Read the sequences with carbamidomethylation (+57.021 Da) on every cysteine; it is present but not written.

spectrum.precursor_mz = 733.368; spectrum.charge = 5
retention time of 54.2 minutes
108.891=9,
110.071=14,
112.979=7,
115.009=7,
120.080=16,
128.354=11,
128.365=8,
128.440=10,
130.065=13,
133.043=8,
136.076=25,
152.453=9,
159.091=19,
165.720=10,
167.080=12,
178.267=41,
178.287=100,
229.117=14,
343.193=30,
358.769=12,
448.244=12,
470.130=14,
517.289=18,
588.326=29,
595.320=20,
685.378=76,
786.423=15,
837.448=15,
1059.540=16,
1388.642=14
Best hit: LDSPTFHLTLHYPTEHVQFWVGSPSTPAGWVR, probability 0.60 or something else, probability 0.40
Labelled peaks: 685.378 is y6; 343.193 is y6(2+); 588.326 is y5; 136.076 is immonium Y; 159.091 is immonium W; 517.289 is y4; 120.080 is immonium F; 786.423 is y7; 110.071 is immonium H; 229.117 is b2

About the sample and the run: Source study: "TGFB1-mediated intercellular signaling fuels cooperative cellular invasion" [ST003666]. The sample analysed here came from Homo sapiens. Sample conditions: material: conditioned medium; strain: follower subpopulation. Protein digestion was performed with trypsin. Run on Thermo Orbitrap Fusion Lumos Tribrid, fragmented with HCD.